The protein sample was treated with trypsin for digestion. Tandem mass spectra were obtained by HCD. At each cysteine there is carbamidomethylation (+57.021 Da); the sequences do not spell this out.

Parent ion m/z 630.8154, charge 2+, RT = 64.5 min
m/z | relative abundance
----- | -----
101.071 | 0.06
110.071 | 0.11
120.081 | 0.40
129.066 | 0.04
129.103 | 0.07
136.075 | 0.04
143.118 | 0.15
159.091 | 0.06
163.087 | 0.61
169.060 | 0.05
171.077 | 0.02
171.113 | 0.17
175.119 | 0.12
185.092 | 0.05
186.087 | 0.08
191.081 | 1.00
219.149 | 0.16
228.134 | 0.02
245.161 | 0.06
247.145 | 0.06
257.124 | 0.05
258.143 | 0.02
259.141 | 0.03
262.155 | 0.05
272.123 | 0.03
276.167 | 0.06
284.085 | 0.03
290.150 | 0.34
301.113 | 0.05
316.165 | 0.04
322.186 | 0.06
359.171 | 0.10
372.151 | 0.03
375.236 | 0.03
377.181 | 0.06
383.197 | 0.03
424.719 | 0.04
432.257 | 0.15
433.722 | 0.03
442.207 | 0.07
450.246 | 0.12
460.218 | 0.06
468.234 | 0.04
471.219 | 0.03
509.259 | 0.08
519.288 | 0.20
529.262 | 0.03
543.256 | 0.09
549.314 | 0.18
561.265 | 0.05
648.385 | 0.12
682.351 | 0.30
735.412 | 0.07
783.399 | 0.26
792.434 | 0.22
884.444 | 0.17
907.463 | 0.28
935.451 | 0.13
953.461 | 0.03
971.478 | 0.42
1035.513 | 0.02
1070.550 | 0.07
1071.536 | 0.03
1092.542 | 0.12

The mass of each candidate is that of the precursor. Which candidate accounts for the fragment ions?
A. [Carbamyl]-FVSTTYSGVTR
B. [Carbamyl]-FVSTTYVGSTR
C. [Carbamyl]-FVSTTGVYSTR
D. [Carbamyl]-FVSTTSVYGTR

Choice A, [Carbamyl]-FVSTTYSGVTR.

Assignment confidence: high
Fragment annotation: 191.081 (b1); 163.087 (a1); 971.478 (y9); 120.081 (immonium F); 290.150 (b2); 682.351 (y6); 783.399 (y7); 519.288 (y5); 884.444 (y8); 432.257 (y4); 175.119 (y1); 359.171 (b3-H2O); 1070.550 (y10); 276.167 (y2); 377.181 (b3); 460.218 (b4-H2O); 561.265 (b5-H2O); 262.155 (a2); 136.075 (immonium Y); 259.141 (y2-NH3); 383.197 (y7-H2O²⁺); 375.236 (y3); 433.722 (y8-H2O²⁺); 953.461 (y9-H2O); 258.143 (internal GVT)